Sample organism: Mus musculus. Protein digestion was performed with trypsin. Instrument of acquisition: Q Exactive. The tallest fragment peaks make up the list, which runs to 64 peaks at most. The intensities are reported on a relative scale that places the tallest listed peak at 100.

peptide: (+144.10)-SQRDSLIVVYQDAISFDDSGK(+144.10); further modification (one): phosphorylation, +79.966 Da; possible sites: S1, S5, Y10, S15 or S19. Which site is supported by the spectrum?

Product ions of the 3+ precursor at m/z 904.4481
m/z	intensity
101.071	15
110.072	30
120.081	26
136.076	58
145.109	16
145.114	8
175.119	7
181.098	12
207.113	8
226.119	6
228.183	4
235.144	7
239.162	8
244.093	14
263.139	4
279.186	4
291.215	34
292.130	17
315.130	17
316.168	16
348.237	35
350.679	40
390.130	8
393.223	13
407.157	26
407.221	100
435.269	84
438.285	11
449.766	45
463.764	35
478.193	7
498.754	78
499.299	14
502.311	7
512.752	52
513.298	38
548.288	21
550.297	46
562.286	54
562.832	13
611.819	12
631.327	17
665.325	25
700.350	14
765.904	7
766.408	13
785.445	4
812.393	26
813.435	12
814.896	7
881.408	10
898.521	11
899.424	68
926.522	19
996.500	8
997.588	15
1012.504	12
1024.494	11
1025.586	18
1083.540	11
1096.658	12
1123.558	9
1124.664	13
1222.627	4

When tested against b4(2+) at 316.168 and b4 at 631.327, the placement at S5 holds and the placement at S1 does not. Localization to S5 is in line with b7(2+) at 512.752, b8(2+) at 562.286 and b9(2+) at 611.819; localization to Y10 is not. The evidence from b7(2+) at 512.752, b8(2+) at 562.286 and y7 at 899.424 fits S5 and not S15. The peptide is (+144.10)-SQRDS(+79.97)LIVVYQDAISFDDSGK(+144.10), with the modification on S5.

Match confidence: 99%
Fragment assignments: 101.071 [imm. Q] | 120.081 [imm. F] | 136.076 [imm. Y] | 145.109 [intact tag] | 235.144 [internal VY-CO] | 244.093 [internal QD] | 263.139 [internal VY] | 291.215 [y1] | 292.130 [internal YQ] | 315.130 [internal QDA] | 316.168 [b4(2+)] | 348.237 [y2] | 350.679 [b5-H3PO4(2+)] | 407.157 [internal YQD] | 407.221 [b6-H3PO4(2+)] | 435.269 [y3] | 463.764 [b7-H3PO4(2+)] | 478.193 [internal YQDA] | 512.752 [b7(2+)] | 513.298 [b8-H3PO4(2+)] | 550.297 [y4] | 562.286 [b8(2+)] | 562.832 [b9-H3PO4(2+)] | 611.819 [b9(2+)] | 631.327 [b4] | 665.325 [y5] | 700.350 [b5-H3PO4] | 765.904 [b12-H3PO4(2+)] | 812.393 [y6] | 813.435 [b6-H3PO4] | 814.896 [b12(2+)] | 881.408 [y7-H2O] | 899.424 [y7] | 926.522 [b7-H3PO4] | 996.500 [a7] | 1012.504 [y8] | 1024.494 [b7] | 1025.586 [b8-H3PO4] | 1083.540 [y9] | 1123.558 [b8] | 1124.664 [b9-H3PO4] | 1222.627 [b9]